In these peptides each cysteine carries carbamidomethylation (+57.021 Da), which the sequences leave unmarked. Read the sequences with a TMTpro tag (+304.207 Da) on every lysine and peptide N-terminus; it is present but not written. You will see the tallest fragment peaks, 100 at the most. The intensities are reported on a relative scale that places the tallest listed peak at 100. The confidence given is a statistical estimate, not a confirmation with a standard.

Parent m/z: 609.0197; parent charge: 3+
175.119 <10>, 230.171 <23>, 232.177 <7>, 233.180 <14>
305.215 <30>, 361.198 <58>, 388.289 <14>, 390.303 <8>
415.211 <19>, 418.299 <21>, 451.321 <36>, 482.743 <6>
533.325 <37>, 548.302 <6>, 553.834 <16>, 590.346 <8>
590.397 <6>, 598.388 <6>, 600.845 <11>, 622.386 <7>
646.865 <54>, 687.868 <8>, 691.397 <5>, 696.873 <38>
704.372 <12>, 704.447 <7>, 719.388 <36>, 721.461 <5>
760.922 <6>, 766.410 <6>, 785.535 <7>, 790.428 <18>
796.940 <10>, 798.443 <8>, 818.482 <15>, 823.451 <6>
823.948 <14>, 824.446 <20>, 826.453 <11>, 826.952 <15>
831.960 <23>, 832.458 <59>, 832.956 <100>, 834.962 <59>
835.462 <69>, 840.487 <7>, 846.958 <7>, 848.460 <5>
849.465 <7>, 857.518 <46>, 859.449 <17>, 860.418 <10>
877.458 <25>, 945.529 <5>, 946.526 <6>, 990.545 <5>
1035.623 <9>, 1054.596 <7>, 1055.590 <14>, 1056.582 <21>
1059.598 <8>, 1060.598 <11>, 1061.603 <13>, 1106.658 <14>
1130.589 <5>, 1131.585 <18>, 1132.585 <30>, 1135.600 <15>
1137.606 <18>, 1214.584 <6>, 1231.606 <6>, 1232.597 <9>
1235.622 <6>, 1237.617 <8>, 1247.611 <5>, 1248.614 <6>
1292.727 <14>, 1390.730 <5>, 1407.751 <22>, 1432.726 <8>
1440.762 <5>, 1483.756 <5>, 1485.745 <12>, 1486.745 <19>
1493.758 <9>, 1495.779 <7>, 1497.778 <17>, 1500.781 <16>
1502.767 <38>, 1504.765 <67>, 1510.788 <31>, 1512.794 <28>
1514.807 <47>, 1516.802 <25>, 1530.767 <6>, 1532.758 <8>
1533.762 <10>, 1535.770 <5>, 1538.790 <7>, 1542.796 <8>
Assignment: LDGEASINNRK
Reliability: 99%
Modified residues: only the fixed ones
Formula: C65[13C]14H135N19[15N]4O25
Precursor mass error: +1.2 ppm
Cleavages seen: 9 of 10
Taxon: Homo sapiens
Measured neutral mass: 1824.037 Da
Ions assigned: tag ion = 305.215, a1 = 390.303, b1 = 418.299, y1 = 451.321, b2 = 533.325, y7++ = 553.834, b3 = 590.346, y2-NH3 = 590.397, y9++ = 646.865, b10++ = 687.868, a4 = 691.397, y10++ = 704.372, b4 = 719.388, y3 = 721.461, b5 = 790.428, y4-NH3 = 818.482, a6 = 849.465, b6-H2O = 859.449, b6 = 877.458, b7 = 990.545, y6 = 1035.623, y7 = 1106.658, y9 = 1292.727, y10-NH3 = 1390.730, y10 = 1407.751

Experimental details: The sample under study is from Homo sapiens. The sample: material: cells. The sample was digested using trypsin. Fragmentation: HCD.